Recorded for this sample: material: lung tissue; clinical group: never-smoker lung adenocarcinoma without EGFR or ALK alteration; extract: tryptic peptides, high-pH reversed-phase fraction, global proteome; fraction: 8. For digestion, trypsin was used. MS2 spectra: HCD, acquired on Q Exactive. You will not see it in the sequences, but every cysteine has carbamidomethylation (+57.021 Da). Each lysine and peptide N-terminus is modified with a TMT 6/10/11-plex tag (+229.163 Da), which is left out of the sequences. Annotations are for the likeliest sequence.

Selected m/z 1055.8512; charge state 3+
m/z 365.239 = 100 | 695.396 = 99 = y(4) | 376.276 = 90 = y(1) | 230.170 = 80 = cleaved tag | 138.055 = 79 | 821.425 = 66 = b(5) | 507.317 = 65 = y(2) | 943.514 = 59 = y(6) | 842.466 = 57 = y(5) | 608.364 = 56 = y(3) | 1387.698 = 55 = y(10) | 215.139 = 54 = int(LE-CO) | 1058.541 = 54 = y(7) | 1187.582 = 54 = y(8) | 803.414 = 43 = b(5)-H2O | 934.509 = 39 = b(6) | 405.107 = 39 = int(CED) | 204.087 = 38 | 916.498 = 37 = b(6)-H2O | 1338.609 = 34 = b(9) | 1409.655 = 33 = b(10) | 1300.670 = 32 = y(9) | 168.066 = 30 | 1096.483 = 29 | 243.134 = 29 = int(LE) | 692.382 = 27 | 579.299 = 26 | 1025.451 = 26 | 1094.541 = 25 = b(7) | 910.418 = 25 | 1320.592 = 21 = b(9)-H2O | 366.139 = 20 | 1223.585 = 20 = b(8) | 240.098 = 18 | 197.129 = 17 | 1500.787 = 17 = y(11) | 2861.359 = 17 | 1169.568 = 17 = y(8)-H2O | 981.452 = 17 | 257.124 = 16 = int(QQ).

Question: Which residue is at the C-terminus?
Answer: It is lysine (K).

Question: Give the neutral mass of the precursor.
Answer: With 1.00728 as the proton mass, (m/z − 1.00728) × 3 = 3164.532 Da.

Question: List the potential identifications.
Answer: ELADYLCEDAQQLSLEDTFSTMK
Chance of being right: 0.99

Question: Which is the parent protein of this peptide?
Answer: Inverted formin-2 (INF2, Q27J81), residues 892 to 914.

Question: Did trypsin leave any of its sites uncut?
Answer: Missed cleavages: none.

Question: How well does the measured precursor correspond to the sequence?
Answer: The error is +0.6 ppm relative to the theoretical m/z of 1055.8506.

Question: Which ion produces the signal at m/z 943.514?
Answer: It is y(6) at m/z 943.514: the last 6 residues (TFSTMK), charge 1+.